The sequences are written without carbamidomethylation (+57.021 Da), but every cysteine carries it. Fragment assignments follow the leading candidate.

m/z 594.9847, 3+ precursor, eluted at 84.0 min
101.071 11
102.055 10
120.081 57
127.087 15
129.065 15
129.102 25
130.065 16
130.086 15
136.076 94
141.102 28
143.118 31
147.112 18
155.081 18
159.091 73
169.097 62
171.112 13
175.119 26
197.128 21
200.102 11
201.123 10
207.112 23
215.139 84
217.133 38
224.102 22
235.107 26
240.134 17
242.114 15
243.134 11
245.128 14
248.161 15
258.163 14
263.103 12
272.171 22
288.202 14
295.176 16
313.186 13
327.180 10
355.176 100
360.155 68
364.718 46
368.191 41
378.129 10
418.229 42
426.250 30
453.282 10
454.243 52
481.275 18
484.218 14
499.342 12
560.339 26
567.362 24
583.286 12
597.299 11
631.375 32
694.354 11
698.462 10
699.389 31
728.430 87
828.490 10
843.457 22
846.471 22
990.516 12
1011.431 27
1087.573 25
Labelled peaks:
y1	147.112
y2	248.161
y5	560.339
y6	631.375
y7	728.430
y7++	364.718
y8	843.457
y9	990.516
y10	1087.573
b2	243.134
b5	597.299
y1-H2O	129.102
y1-NH3	130.086
a1	102.055
a2	215.139
internal PAA	240.134
internal AQI	313.186
internal PAW	355.176
internal PFD	360.155
internal PAAQ	368.191
internal PAWV	454.243
internal PAAQI	481.275
Imm-Q	101.071
Imm-F	120.081
Imm-W	159.091
Plausible peptides: {"EIPAWVPFDPAAQITK": "99%"}
Molecular formula: C85H127N19O23 | Calculated mass: 1781.9352 Da | Error: -1.7 ppm | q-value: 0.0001 | Species: Homo sapiens | Neutral mass: 1781.932 Da | Order not fixed by the main ion series: E1-I2, P3-W5, A12-I14

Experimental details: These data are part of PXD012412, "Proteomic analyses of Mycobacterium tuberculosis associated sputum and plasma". The study covers Mycobacterium tuberculosis and Homo sapiens. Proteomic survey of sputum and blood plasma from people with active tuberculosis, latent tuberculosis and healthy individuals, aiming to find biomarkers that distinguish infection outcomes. Sample conditions: extract: FASP tryptic digest. The protease used was trypsin. The instrument was Q Exactive, and the fragmentation method was HCD.